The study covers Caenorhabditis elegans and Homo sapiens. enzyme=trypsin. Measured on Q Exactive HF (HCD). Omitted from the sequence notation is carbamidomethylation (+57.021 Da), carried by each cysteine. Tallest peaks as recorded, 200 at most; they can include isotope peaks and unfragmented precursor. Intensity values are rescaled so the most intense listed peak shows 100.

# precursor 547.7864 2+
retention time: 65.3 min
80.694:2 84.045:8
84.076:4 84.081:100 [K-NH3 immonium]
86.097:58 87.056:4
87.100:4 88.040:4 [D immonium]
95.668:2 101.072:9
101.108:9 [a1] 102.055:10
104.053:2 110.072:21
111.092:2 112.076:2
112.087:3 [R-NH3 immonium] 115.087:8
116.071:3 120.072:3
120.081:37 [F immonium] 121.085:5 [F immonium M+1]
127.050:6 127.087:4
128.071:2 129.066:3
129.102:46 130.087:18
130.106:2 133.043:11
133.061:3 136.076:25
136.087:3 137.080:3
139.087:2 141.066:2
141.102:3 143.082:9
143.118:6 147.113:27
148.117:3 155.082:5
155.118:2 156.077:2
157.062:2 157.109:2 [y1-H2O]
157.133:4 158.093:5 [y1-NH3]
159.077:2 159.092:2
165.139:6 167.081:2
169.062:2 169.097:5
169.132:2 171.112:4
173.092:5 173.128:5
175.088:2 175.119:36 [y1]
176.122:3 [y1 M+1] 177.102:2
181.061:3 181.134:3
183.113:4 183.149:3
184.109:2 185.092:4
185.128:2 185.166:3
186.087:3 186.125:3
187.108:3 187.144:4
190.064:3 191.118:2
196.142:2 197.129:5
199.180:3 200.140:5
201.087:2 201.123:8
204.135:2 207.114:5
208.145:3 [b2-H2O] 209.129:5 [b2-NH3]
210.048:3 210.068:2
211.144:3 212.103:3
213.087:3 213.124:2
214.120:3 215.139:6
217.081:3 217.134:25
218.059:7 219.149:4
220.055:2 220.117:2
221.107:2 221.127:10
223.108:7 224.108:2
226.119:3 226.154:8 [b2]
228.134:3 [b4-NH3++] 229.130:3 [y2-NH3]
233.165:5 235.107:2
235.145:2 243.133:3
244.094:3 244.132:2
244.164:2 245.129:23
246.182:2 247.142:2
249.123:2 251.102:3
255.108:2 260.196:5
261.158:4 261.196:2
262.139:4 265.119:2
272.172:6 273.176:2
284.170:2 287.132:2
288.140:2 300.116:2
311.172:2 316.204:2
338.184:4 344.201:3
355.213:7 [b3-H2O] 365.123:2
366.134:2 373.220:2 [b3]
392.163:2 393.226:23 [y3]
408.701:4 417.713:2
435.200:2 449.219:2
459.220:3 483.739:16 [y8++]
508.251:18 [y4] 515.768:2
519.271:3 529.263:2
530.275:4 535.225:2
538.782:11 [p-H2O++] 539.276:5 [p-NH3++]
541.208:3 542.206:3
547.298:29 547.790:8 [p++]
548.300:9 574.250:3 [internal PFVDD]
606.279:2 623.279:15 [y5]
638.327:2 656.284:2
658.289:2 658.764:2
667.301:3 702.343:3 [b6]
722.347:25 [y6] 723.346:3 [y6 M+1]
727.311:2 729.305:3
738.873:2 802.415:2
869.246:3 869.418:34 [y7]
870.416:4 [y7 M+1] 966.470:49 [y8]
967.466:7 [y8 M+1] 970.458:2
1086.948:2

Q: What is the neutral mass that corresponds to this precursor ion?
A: (m/z − 1.00728) × 2 = 1093.558 Da.

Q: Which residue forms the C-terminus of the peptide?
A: Arginine, i.e. R.

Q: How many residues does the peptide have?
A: Its length is 9 residues.

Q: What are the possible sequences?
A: KPFVDDFAR
How sure: 0.99

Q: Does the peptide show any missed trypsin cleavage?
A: Missed sites: 0.

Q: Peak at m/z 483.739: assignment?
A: m/z 483.739 is identified as y8++, representing the last 8 residues (PFVDDFAR), charge 2+.

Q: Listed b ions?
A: b2, b3 and b6.